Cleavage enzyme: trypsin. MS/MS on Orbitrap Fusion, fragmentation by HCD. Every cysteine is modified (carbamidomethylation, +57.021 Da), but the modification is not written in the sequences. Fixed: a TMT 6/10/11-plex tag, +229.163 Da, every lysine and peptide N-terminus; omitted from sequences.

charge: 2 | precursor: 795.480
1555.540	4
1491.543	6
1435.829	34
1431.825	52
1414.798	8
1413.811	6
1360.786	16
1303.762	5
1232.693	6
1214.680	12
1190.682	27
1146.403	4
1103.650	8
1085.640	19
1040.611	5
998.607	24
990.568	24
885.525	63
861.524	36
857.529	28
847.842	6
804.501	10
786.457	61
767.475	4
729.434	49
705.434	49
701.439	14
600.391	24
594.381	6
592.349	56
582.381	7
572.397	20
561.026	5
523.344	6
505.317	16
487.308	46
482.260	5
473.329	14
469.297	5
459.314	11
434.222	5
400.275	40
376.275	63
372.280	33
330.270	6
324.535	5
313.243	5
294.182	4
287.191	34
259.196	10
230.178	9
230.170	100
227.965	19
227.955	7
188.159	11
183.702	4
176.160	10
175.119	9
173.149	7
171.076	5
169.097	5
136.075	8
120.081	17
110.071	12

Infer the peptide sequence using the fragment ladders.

With a charge of 2+, the precursor at m/z 795.480 amounts to 1588.945 Da as a neutral molecule.

y series read C-terminus first; origin at water plus a proton (19.018):
y1 376.275: +357.257 = K(+229.16)
y2 505.317: +129.042 = E
y3 592.349: +87.032 = S
y4 705.434: +113.085 = L/I
y5 804.501: +99.067 = V
y6 861.524: +57.023 = G
y7 990.568: +129.044 = E
y8 1103.650: +113.082 = L/I
y9 1190.682: +87.032 = S
y10 1303.762: +113.080 = L/I
Subtract the last y ion from the whole peptide (MH+): 286.19 = G with the terminal +229.16

b-ion series, N-terminus onward, starting at 1.007 (a proton):
b1 287.191: +286.184 = G with the terminal +229.16
b2 400.275: +113.084 = L/I
b3 487.308: +87.033 = S
b4 600.391: +113.083 = L/I
b5 729.434: +129.043 = E
b6 786.457: +57.023 = G
b7 885.525: +99.068 = V
b8 998.607: +113.082 = L/I
b9 1085.640: +87.033 = S
b10 1214.680: +129.040 = E
From: last b ion; to: whole peptide (MH+ - H2O); difference: 357.26 = K(+229.16)

Matched peptide: GLSLEGVLSEK. Calculated mass: 1588.944 Da. Note that the steps do not separate L from I.

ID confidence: 0.99
Peak annotations: [(230.170, "intact tag"), (259.196, "a1"), (287.191, "b1"), (372.280, "a2"), (376.275, "y1"), (400.275, "b2"), (459.314, "a3"), (469.297, "b3-18"), (487.308, "b3"), (505.317, "y2"), (572.397, "a4"), (582.381, "b4-18"), (592.349, "y3"), (600.391, "b4"), (701.439, "a5"), (705.434, "y4"), (729.434, "b5"), (786.457, "b6"), (804.501, "y5"), (857.529, "a7"), (861.524, "y6"), (885.525, "b7"), (990.568, "y7"), (998.607, "b8"), (1085.640, "b9"), (1103.650, "y8"), (1190.682, "y9"), (1214.680, "b10"), (1303.762, "y10")]